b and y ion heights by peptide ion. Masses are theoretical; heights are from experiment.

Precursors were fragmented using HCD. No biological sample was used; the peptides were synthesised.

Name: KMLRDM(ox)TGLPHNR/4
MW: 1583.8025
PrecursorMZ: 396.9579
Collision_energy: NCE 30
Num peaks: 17
175.119 21 y1
213.614 8 y3++
262.140 77 y4++
289.162 25 y2
318.682 2 y5++
347.193 3 y6++
426.221 39 y3
442.563 15 y11+++
446.723 5 b7++
471.235 4 y8++
475.233 9 b8++
486.243 30 y12+++
523.274 100 y4
531.775 7 b9++
636.358 3 y5
663.341 4 y11++
693.379 3 y6

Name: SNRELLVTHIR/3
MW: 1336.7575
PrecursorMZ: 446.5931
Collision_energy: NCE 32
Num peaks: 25
175.119 16 y1
202.082 1 b2
213.135 17 y3++
244.117 3 b4++
263.658 18 y4++
288.203 17 y2
300.659 6 b5++
313.193 6 y5++
357.201 2 b6++
358.183 5 b3
369.735 1 y6++
425.262 39 y3
457.259 1 b8++
487.226 25 b4
525.788 1 b9++
526.310 100 y4
568.849 1 y9++
600.310 63 b5
625.378 47 y5
625.870 3 y10++
713.394 67 b6
738.462 9 y6
812.462 11 b7
851.546 1 y7
913.510 3 b8

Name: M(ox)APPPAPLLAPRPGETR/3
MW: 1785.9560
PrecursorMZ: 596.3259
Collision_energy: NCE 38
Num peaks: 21
175.119 12 y1
219.080 9 b2
276.167 30 y2
316.133 4 b3
406.722 1 y7++
442.241 2 y8++
498.783 6 y9++
555.325 4 y10++
559.283 6 y5
603.851 38 y11++
639.370 18 y12++
687.896 100 y13++
736.423 61 y14++
784.949 21 y15++
791.412 1 b8
812.437 2 y7
820.468 1 y16++
883.474 2 y8
1206.695 2 y11
1277.732 1 y12
1374.785 3 y13

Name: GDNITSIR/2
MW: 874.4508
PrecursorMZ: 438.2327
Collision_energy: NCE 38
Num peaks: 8
173.056 16 b2
175.119 29 y1
287.099 11 b3
288.203 7 y2
375.235 38 y3
476.283 100 y4
589.367 19 y5
703.410 12 y6